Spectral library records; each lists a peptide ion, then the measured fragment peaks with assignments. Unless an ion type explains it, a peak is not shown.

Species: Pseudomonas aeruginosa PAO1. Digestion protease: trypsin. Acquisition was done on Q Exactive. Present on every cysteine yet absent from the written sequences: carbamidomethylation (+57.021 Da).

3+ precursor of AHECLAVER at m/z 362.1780
> 682.297 -- 40 b6
> 611.261 -- 133 b5
> 583.266 -- 53 a5
> 498.176 -- 509 b4
> 474.267 -- 495 y4
> 470.181 -- 100 a4
> 403.230 -- 789 y3
> 338.146 -- 252 b3
> 304.161 -- 268 y2
> 287.134 -- 72 y2-NH3
> 286.151 -- 31 y2-H2O
> 229.118 -- 52 internal-VE
> 209.104 -- 211 b2
> 202.118 -- 46 y3^2+
> 201.123 -- 42 internal-VE-CO
> 175.119 -- 435 y1
> 171.114 -- 45 internal-AV
> 158.092 -- 63 y1-NH3
> 143.118 -- 76 internal-AV-CO
> 110.072 -- 249 H immonium
> 102.056 -- 27 E immonium
> 86.097 -- 999 L/I immonium
Probability: 99%